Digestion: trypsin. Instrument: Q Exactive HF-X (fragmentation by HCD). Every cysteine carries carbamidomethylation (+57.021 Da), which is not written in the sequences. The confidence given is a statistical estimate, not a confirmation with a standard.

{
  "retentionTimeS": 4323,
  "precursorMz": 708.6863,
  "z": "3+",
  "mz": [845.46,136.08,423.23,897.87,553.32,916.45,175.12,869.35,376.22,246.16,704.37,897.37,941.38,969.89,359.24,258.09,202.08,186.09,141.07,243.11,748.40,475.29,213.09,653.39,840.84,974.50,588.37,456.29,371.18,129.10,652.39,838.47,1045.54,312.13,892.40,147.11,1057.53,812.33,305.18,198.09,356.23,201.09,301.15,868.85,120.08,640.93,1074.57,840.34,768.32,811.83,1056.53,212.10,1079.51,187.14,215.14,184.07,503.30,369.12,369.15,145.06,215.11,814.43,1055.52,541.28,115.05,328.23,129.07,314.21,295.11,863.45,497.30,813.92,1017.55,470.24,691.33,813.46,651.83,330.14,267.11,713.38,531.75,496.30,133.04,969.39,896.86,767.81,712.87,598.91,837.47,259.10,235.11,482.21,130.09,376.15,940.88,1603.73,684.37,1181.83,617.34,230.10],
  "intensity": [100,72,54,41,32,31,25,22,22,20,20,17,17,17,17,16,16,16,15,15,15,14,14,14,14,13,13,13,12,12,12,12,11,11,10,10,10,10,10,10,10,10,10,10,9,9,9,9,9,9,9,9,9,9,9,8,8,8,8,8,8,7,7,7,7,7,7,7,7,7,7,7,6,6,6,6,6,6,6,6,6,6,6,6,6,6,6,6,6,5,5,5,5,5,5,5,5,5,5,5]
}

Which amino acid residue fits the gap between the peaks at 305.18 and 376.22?
The two peaks differ by 71.04; this matches alanine (A), residue mass 71.04.

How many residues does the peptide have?
The peptide has 18 residues.

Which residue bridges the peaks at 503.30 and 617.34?
Gap: 114.04 | Match: asparagine (N) | Residue mass: 114.04

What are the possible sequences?
K(gg)IFNSPDYAEPCLVASAK 99%

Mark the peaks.
y1 (147.11) | y3 (305.18) | y4 (376.22) | y5 (475.29) | y6 (588.37) | y7 (748.40) | y8 (845.46) | y8++ (423.23) | y9 (974.50) | y10 (1045.54) | b2 (356.23) | b3 (503.30) | b4 (617.34) | b5 (704.37) | b7 (916.45) | b8 (1079.51) | y1-H2O (129.10) | y1-NH3 (130.09) | y15-H2O (1603.73) | b8-NH3++ (531.75) | a2 (328.23) | PCL internal (371.18) | PDY internal (376.15) | PCLV internal (470.24) | PCLVA internal (541.28) | immonium F (120.08) | immonium C(cam) (133.04) | immonium Y (136.08)

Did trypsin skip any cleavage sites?
The peptide contains none.

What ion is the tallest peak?
m/z 845.46 = y8; the last 8 residues (PCLVASAK), charge 1+.

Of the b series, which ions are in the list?
b2, b3, b4, b5, b7 and b8.

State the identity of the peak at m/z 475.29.
m/z 475.29 is y5: the last 5 residues (VASAK), charge 1+.